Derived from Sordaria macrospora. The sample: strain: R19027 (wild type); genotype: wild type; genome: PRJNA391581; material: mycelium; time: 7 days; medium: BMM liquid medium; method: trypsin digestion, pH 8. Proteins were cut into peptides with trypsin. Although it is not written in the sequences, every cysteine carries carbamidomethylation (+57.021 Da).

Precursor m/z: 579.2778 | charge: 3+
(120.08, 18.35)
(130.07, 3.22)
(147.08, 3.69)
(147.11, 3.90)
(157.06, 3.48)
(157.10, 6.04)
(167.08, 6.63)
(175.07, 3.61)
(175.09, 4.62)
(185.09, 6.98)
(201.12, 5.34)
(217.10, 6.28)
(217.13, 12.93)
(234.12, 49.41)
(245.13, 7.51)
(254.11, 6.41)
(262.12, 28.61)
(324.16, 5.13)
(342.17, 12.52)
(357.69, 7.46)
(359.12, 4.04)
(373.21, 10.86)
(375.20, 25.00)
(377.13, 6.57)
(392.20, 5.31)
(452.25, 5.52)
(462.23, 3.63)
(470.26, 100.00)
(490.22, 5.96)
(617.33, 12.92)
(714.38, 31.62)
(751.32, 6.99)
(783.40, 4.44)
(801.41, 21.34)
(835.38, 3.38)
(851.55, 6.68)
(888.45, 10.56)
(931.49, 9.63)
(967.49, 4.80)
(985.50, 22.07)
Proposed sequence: NFISSSDPSSPFPPEK
Conf.: 0.99
Modifications: none; Elemental formula: C78H114N18O27; Monoisotopic mass: 1734.8101 Da; Precursor mass error: +0.9 ppm; Share of listed intensity explained: 88%; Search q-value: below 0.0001; From protein: Glutathione S-transferase omega-like 2 (SMACR_01776, A0A8S9A670); Organism: Sordaria macrospora; Measured neutral mass: 1734.812 Da; Order not shown by the fragments: N1-F2, S5-D7, P14-E15
Fragment assignments: y1 147.11 | y3 373.21 | y4 470.26 | y5 617.33 | y6 714.38 | y6^2 357.69 | y7 801.41 | y8 888.45 | y9 985.50 | b2 262.12 | b3 375.20 | b4 462.23 | b7 751.32 | y4-18 452.25 | y7-18 783.40 | y7-18^2 392.20 | y9-18 967.49 | a2 234.12 | internal-SS-28 147.08 | internal-SS-18 157.06 | internal-PS-28 157.10 | internal-PS-18 167.08 | internal-SS 175.07 | internal-PS 185.09 | internal-IS 201.12 | internal-PF-28 217.13 | internal-PF 245.13 | internal-PPE 324.16 | internal-SSSD 377.13 | imm(F) 120.08